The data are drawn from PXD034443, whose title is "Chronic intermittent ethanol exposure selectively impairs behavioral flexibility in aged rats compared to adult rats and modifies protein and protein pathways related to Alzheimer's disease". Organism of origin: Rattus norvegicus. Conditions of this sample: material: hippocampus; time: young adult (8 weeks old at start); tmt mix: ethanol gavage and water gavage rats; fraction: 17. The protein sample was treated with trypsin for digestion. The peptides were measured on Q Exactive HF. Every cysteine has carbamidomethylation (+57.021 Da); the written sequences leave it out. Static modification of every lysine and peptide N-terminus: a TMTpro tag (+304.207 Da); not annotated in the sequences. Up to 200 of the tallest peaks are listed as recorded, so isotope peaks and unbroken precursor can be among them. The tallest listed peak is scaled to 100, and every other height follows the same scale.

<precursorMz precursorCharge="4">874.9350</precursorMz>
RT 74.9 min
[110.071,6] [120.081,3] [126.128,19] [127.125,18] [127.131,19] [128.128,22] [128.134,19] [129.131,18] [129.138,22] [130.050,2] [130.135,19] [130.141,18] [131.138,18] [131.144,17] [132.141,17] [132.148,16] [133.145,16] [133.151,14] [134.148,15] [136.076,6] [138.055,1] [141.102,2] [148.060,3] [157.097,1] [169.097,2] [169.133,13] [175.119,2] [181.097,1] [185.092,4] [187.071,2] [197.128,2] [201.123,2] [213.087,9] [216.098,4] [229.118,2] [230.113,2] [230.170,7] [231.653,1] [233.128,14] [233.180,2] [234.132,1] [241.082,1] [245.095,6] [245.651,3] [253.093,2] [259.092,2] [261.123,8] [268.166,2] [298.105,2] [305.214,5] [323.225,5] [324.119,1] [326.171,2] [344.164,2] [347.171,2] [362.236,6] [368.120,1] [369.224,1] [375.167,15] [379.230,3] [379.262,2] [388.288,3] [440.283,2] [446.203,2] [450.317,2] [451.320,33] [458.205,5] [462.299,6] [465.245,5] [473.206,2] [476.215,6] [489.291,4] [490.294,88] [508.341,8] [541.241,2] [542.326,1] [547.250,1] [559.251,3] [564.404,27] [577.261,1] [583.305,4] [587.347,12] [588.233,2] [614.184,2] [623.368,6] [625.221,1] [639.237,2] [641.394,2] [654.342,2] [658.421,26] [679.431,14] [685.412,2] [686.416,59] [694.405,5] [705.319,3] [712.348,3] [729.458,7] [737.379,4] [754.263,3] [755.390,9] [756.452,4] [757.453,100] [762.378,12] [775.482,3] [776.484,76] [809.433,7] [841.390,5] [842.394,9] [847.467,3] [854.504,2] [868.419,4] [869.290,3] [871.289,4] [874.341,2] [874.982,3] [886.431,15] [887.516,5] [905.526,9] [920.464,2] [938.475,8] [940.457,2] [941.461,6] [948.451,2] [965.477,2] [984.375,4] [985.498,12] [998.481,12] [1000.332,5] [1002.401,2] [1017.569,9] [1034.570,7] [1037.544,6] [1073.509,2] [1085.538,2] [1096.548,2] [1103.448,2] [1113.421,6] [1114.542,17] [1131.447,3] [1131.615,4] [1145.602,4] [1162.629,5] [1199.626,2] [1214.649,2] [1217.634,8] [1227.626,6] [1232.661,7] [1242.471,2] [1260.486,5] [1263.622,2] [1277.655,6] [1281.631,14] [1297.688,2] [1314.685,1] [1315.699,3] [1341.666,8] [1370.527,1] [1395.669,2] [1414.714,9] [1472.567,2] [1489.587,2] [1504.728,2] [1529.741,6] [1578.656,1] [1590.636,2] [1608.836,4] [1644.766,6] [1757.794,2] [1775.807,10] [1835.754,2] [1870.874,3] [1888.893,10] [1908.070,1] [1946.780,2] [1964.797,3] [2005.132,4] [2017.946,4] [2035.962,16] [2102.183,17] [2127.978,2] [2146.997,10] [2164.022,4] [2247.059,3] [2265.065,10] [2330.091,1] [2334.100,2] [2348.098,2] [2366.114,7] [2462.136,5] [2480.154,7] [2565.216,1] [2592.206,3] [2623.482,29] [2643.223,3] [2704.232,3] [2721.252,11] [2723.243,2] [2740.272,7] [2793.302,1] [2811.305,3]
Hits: {"GQPVAPYNTTQFLMDDHDQEEPDLK": "99%"}
Chemical formula: C141[13C]14H236N34[15N]4O51S
Precursor mass error: -0.1 ppm
Bond coverage: 24 of 24
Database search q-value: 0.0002
Protein match: Protein HEXIM1 (Hexim1, Q5M9G1)
Protein positions: 194-218
Observed mass: 3495.711 Da
Residues whose order the peaks leave open: none
Fragment ions:
110.071: H immonium
120.081: F immonium
126.128: tag reporter
127.125: tag reporter
127.131: tag reporter
128.128: tag reporter
128.134: tag reporter
129.131: tag reporter
129.138: tag reporter
130.135: tag reporter
130.141: tag reporter
131.138: tag reporter
131.144: tag reporter
132.141: tag reporter
132.148: tag reporter
133.145: tag reporter
133.151: tag reporter
134.148: tag reporter
136.076: Y immonium
141.102: internal AP-28
169.097: internal AP
169.133: internal PV-28
185.092: internal PD-28
197.128: internal PV
201.123: internal DL-28
213.087: internal PD
216.098: internal NT
229.118: internal DL
230.113: internal TQ
233.128: internal PY-28
234.132: internal PY-28+i
241.082: internal EE-18
253.093: internal DH
259.092: internal EE
261.123: internal PY
268.166: internal PVA
305.214: intact tag
326.171: internal PDL
362.236: b(1)
368.120: internal DDH
375.167: internal PYN
446.203: internal APYN
451.320: y(1)
462.299: a(2)
476.215: internal PYNT
490.294: b(2)
564.404: y(2)
577.261: internal PYNTT
587.347: b(3)
658.421: a(4)
679.431: y(3)
686.416: b(4)
705.319: internal PYNTTQ
729.458: a(5)
757.453: b(5)
776.484: y(4)
854.504: b(6)
887.516: y(5)-18
905.526: y(5)
1017.569: b(7)
1034.570: y(6)
1073.509: y(15)-18^2
1131.615: b(8)
1145.602: y(7)-17
1162.629: y(7)
1214.649: b(9)-18
1232.661: b(9)
1277.655: y(8)
1315.699: b(10)-18
1414.714: y(9)
1529.741: y(10)
1608.836: b(12)
1644.766: y(11)
1757.794: y(12)-18
1775.807: y(12)
1870.874: y(13)-18
1888.893: y(13)
2017.946: y(14)-18
2035.962: y(14)
2146.997: y(15)-17
2164.022: y(15)
2247.059: y(16)-18
2265.065: y(16)
2348.098: y(17)-18
2366.114: y(17)
2462.136: y(18)-18
2480.154: y(18)
2592.206: b(20)
2643.223: y(19)
2704.232: b(21)-17
2721.252: b(21)
2723.243: y(20)-17
2740.272: y(20)
2793.302: y(21)-18
2811.305: y(21)